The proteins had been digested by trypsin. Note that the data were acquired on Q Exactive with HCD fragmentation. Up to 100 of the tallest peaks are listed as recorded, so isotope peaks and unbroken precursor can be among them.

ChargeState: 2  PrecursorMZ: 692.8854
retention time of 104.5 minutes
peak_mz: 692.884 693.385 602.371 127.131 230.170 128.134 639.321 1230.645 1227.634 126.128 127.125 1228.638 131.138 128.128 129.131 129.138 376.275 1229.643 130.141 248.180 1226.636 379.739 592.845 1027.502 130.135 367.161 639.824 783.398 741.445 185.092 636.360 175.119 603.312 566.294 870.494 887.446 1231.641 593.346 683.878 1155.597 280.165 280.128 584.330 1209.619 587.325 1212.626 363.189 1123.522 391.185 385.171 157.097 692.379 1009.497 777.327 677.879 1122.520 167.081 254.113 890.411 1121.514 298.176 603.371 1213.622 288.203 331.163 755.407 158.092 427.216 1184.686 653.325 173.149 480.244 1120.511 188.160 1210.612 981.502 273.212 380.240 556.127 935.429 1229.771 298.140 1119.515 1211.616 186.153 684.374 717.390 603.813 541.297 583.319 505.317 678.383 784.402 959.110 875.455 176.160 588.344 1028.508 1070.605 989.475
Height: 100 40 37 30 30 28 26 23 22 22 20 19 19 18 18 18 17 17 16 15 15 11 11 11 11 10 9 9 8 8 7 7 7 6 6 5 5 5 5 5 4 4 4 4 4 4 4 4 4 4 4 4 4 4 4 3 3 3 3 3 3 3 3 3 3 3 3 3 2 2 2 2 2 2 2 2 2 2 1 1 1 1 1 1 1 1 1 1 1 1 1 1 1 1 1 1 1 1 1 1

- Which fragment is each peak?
  126.128 [reporter ion]; 127.125 [reporter ion]; 127.131 [reporter ion]; 128.128 [reporter ion]; 128.134 [reporter ion]; 129.131 [reporter ion]; 129.138 [reporter ion]; 130.135 [reporter ion]; 130.141 [reporter ion]; 131.138 [reporter ion]; 230.170 [intact tag]; 280.128 [b(3)-H2O]; 280.165 [int(PSL-H2O)]; 298.140 [b(3)]; 298.176 [int(PSL)]; 367.161 [b(4)-H2O]; 376.275 [y(1)]; 385.171 [b(4)]; 427.216 [int(PSLE)]; 480.244 [b(5)-H2O]; 505.317 [y(2)]; 583.319 [int(PSLER)]; 584.330 [y(8)-NH3++]; 592.845 [y(8)++]; 593.346 [y(8)++ 13C]; 602.371 [y(3)]; 603.371 [y(3) 13C]; 636.360 [y(9)++]; 683.878 [p-H2O++]; 684.374 [p-H2O++ 13C]; 692.884 [p++]; 693.385 [p++ 13C]; 741.445 [y(4)-NH3]; 755.407 [a(7)]; 783.398 [b(7)]; 784.402 [b(7) 13C]; 870.494 [y(5)-NH3]; 981.502 [a(9)]; 1009.497 [b(9)]; 1070.605 [y(7)-NH3]; 1184.686 [y(8)]

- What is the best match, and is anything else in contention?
  (ac)-ASPSLERPEK(tmt), secure, 99%